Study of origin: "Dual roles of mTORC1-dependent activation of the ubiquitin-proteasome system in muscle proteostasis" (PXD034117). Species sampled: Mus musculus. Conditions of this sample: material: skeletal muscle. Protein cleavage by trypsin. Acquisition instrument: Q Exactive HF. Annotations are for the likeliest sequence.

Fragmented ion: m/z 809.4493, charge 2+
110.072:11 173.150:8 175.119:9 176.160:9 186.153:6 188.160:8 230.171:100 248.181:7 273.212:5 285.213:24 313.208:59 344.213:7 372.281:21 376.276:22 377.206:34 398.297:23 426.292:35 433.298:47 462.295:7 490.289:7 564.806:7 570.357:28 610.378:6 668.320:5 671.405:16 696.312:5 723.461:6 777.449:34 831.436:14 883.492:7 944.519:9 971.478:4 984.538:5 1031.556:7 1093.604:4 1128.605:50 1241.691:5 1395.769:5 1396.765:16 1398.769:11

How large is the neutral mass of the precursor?
It comes to 1616.884 Da, via (m/z − 1.00728) × 2.

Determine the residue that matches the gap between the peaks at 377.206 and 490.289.
The match is leucine or isoleucine (L/I): gap 113.083, residue mass 113.084.

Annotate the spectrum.
y1 (376.276), y2 (433.298), y3 (570.357), y4 (671.405), y5 (831.436), y6 (944.519), y7 (1031.556), y8 (1128.605), y8(2+) (564.806), y9 (1241.691), b1 (377.206), b2 (490.289), b2-CH4SO (426.292), b4-CH4SO (610.378), b5-CH4SO (723.461), b6-CH4SO (883.492), b7-CH4SO (984.538), a2 (462.295), parent-CH4SO(2+) (777.449), internal-PSLC[Carbamidomethyl]TH (696.312), immonium H (110.072), intact tag (230.171)

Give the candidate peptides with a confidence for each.
[TMT6plex]-M[Oxidation]IPSLC[Carbamidomethyl]THGK[TMT6plex] [0.99]

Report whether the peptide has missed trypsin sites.
There are none.